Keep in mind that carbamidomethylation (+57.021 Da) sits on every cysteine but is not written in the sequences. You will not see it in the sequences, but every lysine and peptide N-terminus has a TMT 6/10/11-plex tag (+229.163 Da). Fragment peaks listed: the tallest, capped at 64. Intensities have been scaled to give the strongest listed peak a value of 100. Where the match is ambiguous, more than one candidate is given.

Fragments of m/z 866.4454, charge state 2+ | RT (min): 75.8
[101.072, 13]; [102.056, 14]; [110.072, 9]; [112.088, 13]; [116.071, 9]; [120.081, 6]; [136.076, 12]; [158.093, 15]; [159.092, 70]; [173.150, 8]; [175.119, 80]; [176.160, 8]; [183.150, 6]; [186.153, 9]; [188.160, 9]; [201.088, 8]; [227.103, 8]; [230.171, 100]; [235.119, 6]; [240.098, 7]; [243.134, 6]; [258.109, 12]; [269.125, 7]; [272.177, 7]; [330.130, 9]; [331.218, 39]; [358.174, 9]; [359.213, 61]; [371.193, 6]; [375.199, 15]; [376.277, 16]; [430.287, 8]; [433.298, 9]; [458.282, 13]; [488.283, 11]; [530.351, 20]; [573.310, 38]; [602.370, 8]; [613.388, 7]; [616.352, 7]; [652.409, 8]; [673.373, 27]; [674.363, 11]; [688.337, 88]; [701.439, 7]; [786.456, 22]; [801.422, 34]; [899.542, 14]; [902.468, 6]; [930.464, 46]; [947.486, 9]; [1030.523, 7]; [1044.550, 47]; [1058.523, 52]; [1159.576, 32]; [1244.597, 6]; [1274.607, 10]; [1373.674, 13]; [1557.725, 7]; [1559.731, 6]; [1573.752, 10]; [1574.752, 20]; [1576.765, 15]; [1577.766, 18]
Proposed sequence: EVDDLEQWIAER [99%]
Monoisotopic mass: 1730.8678 Da | Mass error: +4.9 ppm | Cleavages seen: 10 of 11 | Species: Mus musculus | Observed mass: 1730.876 Da | Order not fixed by the main ion series: A10-E11
Annotation: 101.072 -> imm Q | 102.056 -> imm E | 112.088 -> imm R-NH3 | 158.093 -> y1-NH3 | 159.092 -> imm W | 175.119 -> y1 | 201.088 -> internal AE | 230.171 -> whole tag | 240.098 -> internal EQ-H2O | 243.134 -> internal LE | 258.109 -> internal EQ | 330.130 -> internal VDD | 331.218 -> a1 | 358.174 -> y3-NH3 | 359.213 -> b1 | 371.193 -> internal LEQ | 375.199 -> y3 | 430.287 -> a2 | 458.282 -> b2 | 488.283 -> y4 | 573.310 -> b3 | 674.363 -> y5 | 688.337 -> b4 | 801.422 -> b5 | 902.468 -> a6 | 930.464 -> b6 | 1030.523 -> a7 | 1044.550 -> y8 | 1058.523 -> b7 | 1159.576 -> y9 | 1244.597 -> b8 | 1274.607 -> y10 | 1373.674 -> y11
Likely also present: SGLGELILPENEPGSSIM(+15.99)PGK [z=3] - 376.277 -> y1 | 433.298 -> y2 | 530.351 -> y3 | 673.373 -> b5 | 786.456 -> b6 | 899.542 -> b7

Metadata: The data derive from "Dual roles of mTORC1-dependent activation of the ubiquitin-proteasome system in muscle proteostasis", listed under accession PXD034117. The sample was prepared from Mus musculus. Sample details: material: skeletal muscle. Peptides were produced with trypsin as the protease. Note that the instrument was Q Exactive HF.